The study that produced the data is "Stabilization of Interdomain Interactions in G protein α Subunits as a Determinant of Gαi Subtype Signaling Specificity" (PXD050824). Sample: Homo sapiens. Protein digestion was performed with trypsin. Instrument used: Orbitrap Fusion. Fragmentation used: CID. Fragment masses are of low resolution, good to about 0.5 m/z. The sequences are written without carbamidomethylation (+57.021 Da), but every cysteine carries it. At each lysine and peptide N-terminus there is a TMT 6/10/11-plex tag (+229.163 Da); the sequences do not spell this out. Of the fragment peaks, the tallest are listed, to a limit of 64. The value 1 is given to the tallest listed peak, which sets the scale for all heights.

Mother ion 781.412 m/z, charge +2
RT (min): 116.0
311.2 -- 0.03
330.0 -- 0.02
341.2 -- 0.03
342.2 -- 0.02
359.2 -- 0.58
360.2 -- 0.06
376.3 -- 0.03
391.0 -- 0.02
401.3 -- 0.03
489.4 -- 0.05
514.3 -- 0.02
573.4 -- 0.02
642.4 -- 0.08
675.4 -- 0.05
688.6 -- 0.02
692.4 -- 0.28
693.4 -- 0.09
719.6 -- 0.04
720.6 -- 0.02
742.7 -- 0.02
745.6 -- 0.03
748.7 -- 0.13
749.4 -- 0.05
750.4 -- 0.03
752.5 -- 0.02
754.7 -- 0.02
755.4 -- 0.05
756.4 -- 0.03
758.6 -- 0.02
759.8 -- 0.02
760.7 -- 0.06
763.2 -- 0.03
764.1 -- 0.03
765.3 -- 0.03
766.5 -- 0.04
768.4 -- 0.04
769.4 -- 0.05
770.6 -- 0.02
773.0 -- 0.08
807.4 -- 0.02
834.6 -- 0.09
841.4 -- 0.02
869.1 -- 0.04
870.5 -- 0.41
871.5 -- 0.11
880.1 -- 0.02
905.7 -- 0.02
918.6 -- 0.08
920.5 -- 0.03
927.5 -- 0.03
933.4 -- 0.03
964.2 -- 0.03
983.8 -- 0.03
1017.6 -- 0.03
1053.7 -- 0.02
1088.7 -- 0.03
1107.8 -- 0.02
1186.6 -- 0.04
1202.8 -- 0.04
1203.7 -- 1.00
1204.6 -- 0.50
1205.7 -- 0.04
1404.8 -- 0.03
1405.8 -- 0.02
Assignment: GNLQIDFADPSR, confident
PTMs: only the fixed ones | Matched intensity: 68% | Bonds covered: 7 of 11 | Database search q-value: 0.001 | Protein match: Guanine nucleotide-binding protein G(i) subunit alpha-2 (GNAI2, P04899) | Position in protein: 89-100 | Organism: Homo sapiens | Cleavage: one end was not made by the enzyme
Ion assignments:
b9: 1203.7
y3: 359.2
b9 M+1: 1204.6
b6: 870.5
y6: 692.4
b6 M+1: 871.5
y6 M+1: 693.4
b4: 642.4
y3 M+1: 360.2
y6-NH3: 675.4
b5: 755.4
b9-NH3: 1186.6
b7: 1017.6
b8: 1088.7
y3-H2O: 341.2
b2: 401.3
b5 M+1: 756.4
y8: 920.5
y7: 807.4